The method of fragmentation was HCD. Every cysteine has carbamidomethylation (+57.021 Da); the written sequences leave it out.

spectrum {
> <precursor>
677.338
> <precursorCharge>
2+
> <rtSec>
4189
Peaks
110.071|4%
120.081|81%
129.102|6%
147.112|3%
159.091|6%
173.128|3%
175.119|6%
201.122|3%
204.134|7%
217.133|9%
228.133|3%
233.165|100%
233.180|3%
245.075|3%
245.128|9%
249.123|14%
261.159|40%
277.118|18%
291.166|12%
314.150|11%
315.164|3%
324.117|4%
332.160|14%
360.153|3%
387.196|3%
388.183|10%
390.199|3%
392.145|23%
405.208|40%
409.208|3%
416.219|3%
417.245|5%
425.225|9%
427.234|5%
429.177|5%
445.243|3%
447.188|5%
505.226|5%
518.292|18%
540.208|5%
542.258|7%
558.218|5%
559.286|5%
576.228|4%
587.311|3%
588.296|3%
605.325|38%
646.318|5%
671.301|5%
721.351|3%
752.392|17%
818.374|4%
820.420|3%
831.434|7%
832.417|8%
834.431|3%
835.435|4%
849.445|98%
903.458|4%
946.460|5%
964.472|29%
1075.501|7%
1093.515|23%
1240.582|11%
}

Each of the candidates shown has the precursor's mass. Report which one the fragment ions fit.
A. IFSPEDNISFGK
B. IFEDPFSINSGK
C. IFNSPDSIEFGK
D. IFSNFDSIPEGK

Answer: B, IFEDPFSINSGK. b and y ions that find a matching peak: 6 for A, 15 for B, 6 for C and 5 for D.

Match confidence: very high, 99%
Interpreted peaks:
- y1, 147.112
- y2, 204.134
- y3, 291.166
- y4, 405.208
- y5, 518.292
- y6, 605.325
- y7, 752.392
- y8, 849.445
- y8²⁺, 425.225
- y9, 964.472
- y10, 1093.515
- y11, 1240.582
- b2, 261.159
- b3, 390.199
- b4, 505.226
- y1-H2O, 129.102
- y4-H2O, 387.196
- y4-NH3, 388.183
- y6-H2O, 587.311
- y6-NH3, 588.296
- y8-H2O, 831.434
- y8-NH3, 832.417
- y8-H2O²⁺, 416.219
- y9-H2O, 946.460
- y10-H2O, 1075.501
- b7-H2O, 818.374
- a2, 233.165
- int SI-CO, 173.128
- int SI, 201.122
- int PF-CO, 217.133
- int IN, 228.133
- int ED, 245.075
- int PF, 245.128
- int FE-CO, 249.123
- int FE, 277.118
- int PFS-H2O, 314.150
- int SIN, 315.164
- int PFS, 332.160
- int DPF, 360.153
- int FED, 392.145
- int PFSI, 445.243
- int DPFS, 447.188
- int PFSIN, 559.286
- int PFSINS, 646.318
- imm F, 120.081